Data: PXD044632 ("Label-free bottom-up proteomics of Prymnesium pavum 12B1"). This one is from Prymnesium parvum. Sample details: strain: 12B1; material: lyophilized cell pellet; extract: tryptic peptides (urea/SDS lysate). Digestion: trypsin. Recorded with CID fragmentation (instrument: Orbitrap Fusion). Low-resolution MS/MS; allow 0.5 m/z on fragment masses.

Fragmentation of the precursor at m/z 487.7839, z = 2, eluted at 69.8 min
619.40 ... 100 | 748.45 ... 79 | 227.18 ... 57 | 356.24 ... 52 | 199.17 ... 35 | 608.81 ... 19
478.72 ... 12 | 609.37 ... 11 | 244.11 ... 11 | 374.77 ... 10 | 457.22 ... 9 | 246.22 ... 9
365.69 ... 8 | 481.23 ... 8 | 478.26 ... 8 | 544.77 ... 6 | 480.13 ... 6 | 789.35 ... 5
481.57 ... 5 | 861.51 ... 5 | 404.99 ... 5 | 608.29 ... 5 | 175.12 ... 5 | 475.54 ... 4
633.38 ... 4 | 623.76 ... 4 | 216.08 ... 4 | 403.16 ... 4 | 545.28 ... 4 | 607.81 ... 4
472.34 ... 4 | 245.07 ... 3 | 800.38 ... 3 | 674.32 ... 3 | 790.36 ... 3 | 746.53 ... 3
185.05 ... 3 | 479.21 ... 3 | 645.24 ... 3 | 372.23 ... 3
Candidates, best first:
- LLEPYLAR, 99%
Calculated monoisotopic mass: 973.5597 Da | Bonds covered: 5 of 7 | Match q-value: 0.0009 | Protein: DUF1995 domain-containing protein (AB1Y20_006883, A0AB34IZM8) | Precursor neutral mass: 973.553 Da
Marked peaks: 175.12 (y1) | 246.22 (y2) | 619.40 (y5) | 748.45 (y6) | 374.77 (y6++) | 861.51 (y7) | 227.18 (b2) | 356.24 (b3) | 800.38 (b7) | 365.69 (y6-H2O++) | 199.17 (a2) | 478.72 (precursor-H2O++)